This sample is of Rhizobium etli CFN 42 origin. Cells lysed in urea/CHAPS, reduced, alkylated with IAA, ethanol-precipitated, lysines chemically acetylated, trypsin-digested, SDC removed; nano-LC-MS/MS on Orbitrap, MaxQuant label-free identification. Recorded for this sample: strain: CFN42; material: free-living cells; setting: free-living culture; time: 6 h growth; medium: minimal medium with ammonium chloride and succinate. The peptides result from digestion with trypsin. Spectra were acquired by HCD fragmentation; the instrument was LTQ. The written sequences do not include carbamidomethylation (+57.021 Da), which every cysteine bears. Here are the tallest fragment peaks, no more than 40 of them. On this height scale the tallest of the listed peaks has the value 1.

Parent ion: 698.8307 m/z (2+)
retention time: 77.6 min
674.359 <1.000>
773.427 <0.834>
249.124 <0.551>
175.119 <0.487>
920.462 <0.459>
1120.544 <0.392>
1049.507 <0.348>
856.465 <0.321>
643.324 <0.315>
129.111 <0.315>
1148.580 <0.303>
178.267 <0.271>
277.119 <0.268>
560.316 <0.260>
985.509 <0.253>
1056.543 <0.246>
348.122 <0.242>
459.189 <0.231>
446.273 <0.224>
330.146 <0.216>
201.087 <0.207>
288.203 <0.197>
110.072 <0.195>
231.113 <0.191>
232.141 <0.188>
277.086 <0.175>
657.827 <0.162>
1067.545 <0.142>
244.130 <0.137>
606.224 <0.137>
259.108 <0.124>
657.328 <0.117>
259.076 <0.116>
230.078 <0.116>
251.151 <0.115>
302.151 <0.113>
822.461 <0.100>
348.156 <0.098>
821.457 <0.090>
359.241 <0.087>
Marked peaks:
175.119	y1+
288.203	y2+
359.241	y3+
446.273	y4+
560.316	y5+
674.359	y6+
773.427	y7+
920.462	y8+
1049.507	y9+
1120.544	y10+
277.119	b2+
348.156	b3+
657.328	y6-NH3+
856.465	y8-CH4SO+
985.509	y9-CH4SO+
1056.543	y10-CH4SO+
259.108	b2-H2O+
330.146	b3-H2O+
459.189	b4-H2O+
606.224	b5-H2O+
249.124	a2+
201.087	internal-AE
259.076	internal-EM[Oxidation]-H2O
277.086	internal-EM[Oxidation]
348.122	internal-AEM[Oxidation]
Rank 1: EFAEM[Oxidation]VNNSALR
How sure: confident
Modified residues: oxidation on M5
Chemical formula: C58H93N17O21S
Calculated mass: 1395.6453 Da
Mass error: +1.1 ppm
Matched intensity: 73%
Cleavages seen: 10 of 11
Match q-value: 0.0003
Species: Rhizobium etli
Measured neutral mass: 1395.647 Da
Residues the ladder does not order: E1-F2